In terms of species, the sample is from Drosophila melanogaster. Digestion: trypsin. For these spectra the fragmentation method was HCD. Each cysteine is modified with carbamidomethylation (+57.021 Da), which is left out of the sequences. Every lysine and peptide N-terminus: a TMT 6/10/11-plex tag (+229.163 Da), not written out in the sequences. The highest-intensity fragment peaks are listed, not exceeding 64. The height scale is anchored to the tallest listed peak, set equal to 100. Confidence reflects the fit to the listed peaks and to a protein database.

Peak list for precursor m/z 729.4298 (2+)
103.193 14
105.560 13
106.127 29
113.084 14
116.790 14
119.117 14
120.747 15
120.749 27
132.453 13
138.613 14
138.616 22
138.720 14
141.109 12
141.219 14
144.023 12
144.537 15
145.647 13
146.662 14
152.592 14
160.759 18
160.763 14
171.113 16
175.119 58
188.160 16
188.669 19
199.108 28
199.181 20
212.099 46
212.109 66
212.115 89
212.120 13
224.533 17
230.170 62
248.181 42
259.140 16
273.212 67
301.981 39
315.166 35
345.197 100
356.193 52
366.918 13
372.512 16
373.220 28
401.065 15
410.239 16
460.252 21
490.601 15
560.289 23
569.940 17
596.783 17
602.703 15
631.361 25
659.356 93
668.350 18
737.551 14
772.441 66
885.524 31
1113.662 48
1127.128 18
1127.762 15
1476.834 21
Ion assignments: 175.119 y1, 230.170 cleaved tag, 259.140 y2-NH3, 315.166 GTGV internal, 345.197 b1, 356.193 y3-NH3, 373.220 y3, 460.252 y4, 560.289 b4, 631.361 a5, 659.356 b5, 772.441 b6, 885.524 b7, 1113.662 y11
Peptide call: N(deam)GTGVIIISPTR (0.99)
Modified residues: deamidation on N1 | Chemical formula: C61[13C]4H113N16[15N]O20 | Theoretical neutral mass: 1456.8452 Da | Bond coverage: 8 of 11 | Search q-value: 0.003 | Taxon: Drosophila melanogaster | Observed mass: 1456.845 Da